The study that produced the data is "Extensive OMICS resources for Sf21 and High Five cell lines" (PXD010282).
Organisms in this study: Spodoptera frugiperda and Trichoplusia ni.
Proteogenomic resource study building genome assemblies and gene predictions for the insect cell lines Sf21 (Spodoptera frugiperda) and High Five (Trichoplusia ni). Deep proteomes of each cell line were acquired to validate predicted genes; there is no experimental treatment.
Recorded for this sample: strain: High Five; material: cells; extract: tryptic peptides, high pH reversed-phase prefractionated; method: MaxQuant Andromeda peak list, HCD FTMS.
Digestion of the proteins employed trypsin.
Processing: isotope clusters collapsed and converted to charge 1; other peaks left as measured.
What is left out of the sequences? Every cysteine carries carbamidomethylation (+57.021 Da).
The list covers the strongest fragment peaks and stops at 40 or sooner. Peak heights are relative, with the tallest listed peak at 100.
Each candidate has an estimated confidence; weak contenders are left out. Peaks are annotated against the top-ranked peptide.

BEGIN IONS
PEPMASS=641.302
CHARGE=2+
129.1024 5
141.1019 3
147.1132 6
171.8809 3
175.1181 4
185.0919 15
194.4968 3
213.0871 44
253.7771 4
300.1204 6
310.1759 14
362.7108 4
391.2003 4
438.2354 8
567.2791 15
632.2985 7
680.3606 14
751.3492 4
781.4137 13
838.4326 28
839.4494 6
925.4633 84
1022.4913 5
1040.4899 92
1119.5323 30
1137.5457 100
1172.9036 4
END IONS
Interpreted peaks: y10 (1137.5457); y9 (1040.4899); y8 (925.4633); int PD (213.0871); y10-18 (1119.5323); y7 (838.4326); int SP (185.0919); y4 (567.2791); y2 (310.1759); y5 (680.3606); y6 (781.4137); y3 (438.2354); precursor-18(2+) (632.2985); int SPD (300.1204); y1 (147.1132); y1-18 (129.1024)
Proposed peptide: GSPDSGTLEQYK
Reliability: confident
PTMs: none
Molecular formula: C54H84N14O22
Theoretical neutral mass: 1280.5885 Da
Matched intensity: 92%
Cleavages seen: 10 of 11
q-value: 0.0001
Taxon: Trichoplusia ni
Precursor neutral mass: 1280.589 Da